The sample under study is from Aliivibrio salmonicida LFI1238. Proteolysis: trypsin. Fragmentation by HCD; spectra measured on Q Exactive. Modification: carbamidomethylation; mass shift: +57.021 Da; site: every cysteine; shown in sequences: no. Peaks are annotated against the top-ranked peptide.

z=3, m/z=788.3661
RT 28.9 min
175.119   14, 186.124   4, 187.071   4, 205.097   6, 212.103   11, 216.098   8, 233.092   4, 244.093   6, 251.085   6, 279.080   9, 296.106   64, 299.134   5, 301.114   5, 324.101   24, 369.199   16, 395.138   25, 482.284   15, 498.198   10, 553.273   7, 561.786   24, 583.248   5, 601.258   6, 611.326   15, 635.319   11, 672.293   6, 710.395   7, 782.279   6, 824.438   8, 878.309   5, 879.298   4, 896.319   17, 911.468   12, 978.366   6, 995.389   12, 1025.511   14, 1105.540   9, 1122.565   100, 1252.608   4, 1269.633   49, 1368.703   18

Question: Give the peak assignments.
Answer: 175.12 -> y1 | 369.20 -> y3 | 482.28 -> y4 | 611.33 -> y5 | 710.40 -> y6 | 824.44 -> y7 | 911.47 -> y8 | 1025.51 -> y9 | 1122.57 -> y10 | 561.79 -> y10^2 | 1269.63 -> y11 | 635.32 -> y11^2 | 1368.70 -> y12 | 324.10 -> b2 | 395.14 -> b3 | 782.28 -> b8 | 896.32 -> b9 | 995.39 -> b10 | 1105.54 -> y10-17 | 553.27 -> y10-17^2 | 1252.61 -> y11-17 | 878.31 -> b9-18 | 879.30 -> b9-17 | 978.37 -> b10-17 | 296.11 -> a2 | 187.07 -> int(GE) | 212.10 -> int(PN) | 216.10 -> int(ASG) | 244.09 -> int(EN) | 299.13 -> int(PNS) | 301.11 -> int(GEN)

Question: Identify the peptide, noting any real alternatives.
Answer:
* CYASGGGENVVFPNSNVEIGHR | very high

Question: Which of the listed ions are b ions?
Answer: b2, b3, b8, b9 and b10.

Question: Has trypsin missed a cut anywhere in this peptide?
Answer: No, none.